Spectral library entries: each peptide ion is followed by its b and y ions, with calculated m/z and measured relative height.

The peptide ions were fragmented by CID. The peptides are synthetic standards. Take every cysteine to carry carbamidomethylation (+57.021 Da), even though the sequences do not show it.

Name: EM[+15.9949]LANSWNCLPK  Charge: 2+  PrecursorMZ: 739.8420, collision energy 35
244.166[0.416] [y2];
277.085[0.058] [b2];
357.250[0.145] [y3];
390.169[0.074] [b3];
461.206[0.123] [b4];
509.742[0.009] [y8++];
517.280[0.281] [y4];
545.261[0.003] [y9++];
575.249[0.065] [b5];
601.803[0.167] [y10++];
631.323[0.651] [y5];
662.281[0.065] [b6];
675.321[0.058] [y11++];
817.403[0.448] [y6];
848.361[0.032] [b7];
904.435[0.855] [y7];
962.404[0.031] [b8];
1018.477[1.000] [y8];
1089.515[0.370] [y9];
1122.434[0.027] [b9];
1202.599[0.247] [y10];
1235.518[0.223] [b10];
1332.571[0.015] [b11]

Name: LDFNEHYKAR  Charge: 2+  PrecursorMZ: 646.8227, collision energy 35
229.118[0.017] [b2];
246.156[0.033] [y2];
337.690[0.014] [y5++];
374.251[0.064] [y3];
376.187[0.009] [b3];
402.212[0.022] [y6++];
459.233[0.032] [y7++];
460.201[0.007] [b7++];
490.230[0.022] [b4];
524.248[0.074] [b8++];
532.767[1.000] [y8++];
537.314[0.138] [y4];
559.767[0.026] [b9++];
590.281[0.163] [y9++];
619.272[0.057] [b5];
674.373[0.173] [y5];
756.331[0.060] [b6];
803.416[0.095] [y6];
917.459[0.058] [y7];
919.394[0.064] [b7];
1047.489[0.038] [b8];
1064.527[0.020] [y8];
1118.526[0.020] [b9];
1179.554[0.005] [y9]

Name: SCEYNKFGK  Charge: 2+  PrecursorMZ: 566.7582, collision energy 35
204.134[0.109] [y2];
240.152[0.007] [y4++];
248.070[0.274] [b2];
297.174[0.002] [y5++];
351.203[0.291] [y3];
377.113[0.212] [b3];
391.661[0.011] [b6++];
443.227[0.050] [y7++];
465.195[0.036] [b7++];
479.298[0.137] [y4];
493.705[0.027] [b8++];
523.242[0.330] [y8++];
540.176[0.215] [b4];
593.341[0.282] [y5];
654.219[0.056] [b5];
756.404[0.694] [y6];
782.314[0.064] [b6];
885.446[1.000] [y7];
929.382[0.243] [b7];
986.404[0.174] [b8];
1045.477[0.008] [y8]

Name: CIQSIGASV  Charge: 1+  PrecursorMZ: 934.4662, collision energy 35
274.122[0.018] [b2];
333.177[0.012] [y4];
402.181[0.204] [b3];
446.261[0.051] [y5];
489.213[0.117] [b4];
533.293[0.100] [y6];
602.297[0.341] [b5];
659.318[0.155] [b6];
661.352[0.145] [y7];
730.355[0.722] [b7];
774.436[0.004] [y8];
817.387[1.000] [b8]

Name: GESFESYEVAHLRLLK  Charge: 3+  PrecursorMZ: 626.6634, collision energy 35
187.071[0.019] [b2];
187.144[0.019] [y3++];
260.197[0.002] [y2];
265.195[0.001] [y4++];
274.103[0.014] [b3];
321.737[0.001] [y5++];
373.281[0.003] [y3];
390.266[0.004] [y6++];
421.172[0.004] [b4];
425.785[0.007] [y7++];
475.319[0.018] [y8++];
529.382[0.003] [y4];
539.840[0.010] [y9++];
550.214[0.013] [b5];
618.762[0.015] [b11++];
621.372[0.005] [y10++];
642.466[0.002] [y5];
664.888[0.148] [y11++];
675.304[0.002] [b12++];
729.409[0.271] [y12++];
753.355[0.005] [b13++];
779.525[0.008] [y6];
800.310[0.006] [b7];
802.943[0.296] [y13++];
846.459[1.000] [y14++];
850.562[0.002] [y7];
866.439[0.012] [b15++];
929.352[0.001] [b8];
949.631[0.002] [y8];
1028.421[0.002] [b9];
1078.673[0.001] [y9];
1099.458[0.001] [b10];
1236.517[0.001] [b11];
1328.769[0.001] [y11];
1349.601[0.001] [b12]